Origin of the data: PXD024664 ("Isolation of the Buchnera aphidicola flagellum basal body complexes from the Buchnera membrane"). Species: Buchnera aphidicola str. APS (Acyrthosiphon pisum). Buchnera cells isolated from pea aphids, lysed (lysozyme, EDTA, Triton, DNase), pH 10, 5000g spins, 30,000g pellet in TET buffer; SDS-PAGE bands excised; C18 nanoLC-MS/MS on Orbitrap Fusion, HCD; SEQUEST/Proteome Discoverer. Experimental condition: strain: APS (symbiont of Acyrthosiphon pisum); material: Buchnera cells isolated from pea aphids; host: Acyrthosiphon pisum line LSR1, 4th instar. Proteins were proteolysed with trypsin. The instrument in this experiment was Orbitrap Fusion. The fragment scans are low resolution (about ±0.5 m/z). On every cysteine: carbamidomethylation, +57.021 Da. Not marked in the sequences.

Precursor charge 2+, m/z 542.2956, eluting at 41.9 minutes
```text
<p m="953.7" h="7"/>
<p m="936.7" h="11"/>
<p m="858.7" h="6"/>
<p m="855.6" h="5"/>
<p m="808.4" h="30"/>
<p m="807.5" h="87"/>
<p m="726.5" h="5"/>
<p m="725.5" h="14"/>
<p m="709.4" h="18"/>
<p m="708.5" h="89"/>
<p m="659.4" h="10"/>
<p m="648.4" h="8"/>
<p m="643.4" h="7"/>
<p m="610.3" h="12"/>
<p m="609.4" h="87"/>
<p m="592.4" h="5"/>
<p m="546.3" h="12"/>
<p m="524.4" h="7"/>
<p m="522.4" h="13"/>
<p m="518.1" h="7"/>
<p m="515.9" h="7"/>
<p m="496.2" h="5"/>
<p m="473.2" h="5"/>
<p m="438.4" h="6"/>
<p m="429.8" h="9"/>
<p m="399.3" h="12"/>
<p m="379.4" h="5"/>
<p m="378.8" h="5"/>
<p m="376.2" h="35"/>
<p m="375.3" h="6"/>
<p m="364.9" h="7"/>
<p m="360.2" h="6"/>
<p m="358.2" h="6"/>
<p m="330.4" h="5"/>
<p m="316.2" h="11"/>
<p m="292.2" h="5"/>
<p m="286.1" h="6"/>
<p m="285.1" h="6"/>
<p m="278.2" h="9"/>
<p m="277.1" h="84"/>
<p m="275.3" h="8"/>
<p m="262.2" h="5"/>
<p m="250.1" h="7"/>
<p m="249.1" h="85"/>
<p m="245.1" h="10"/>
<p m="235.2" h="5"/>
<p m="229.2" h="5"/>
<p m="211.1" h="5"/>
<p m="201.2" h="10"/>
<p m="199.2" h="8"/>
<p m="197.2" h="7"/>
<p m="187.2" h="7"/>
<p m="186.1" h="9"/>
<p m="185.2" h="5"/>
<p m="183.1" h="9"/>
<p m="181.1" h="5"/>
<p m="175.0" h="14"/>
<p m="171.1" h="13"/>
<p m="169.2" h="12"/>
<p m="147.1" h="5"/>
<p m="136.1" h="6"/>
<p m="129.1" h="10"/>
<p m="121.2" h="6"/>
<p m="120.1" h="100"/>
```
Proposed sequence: FEVVSFLSR
Certainty: 0.99
Modifications: none
Error: +0.6 ppm
Explained intensity: 55%
Bond coverage: 8 of 8
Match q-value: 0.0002
Neutral mass: 1082.577 Da
Residues whose order the peaks leave open: none
Annotated peaks: 175.0 = y1; 262.2 = y2; 375.3 = y3; 522.4 = y4; 609.4 = y5; 708.5 = y6; 807.5 = y7; 936.7 = y8; 277.1 = b2; 376.2 = b3; 245.1 = y2-17; 592.4 = y5-17; 249.1 = a2; 610.3 = y5 iso1; 808.4 = y7 iso1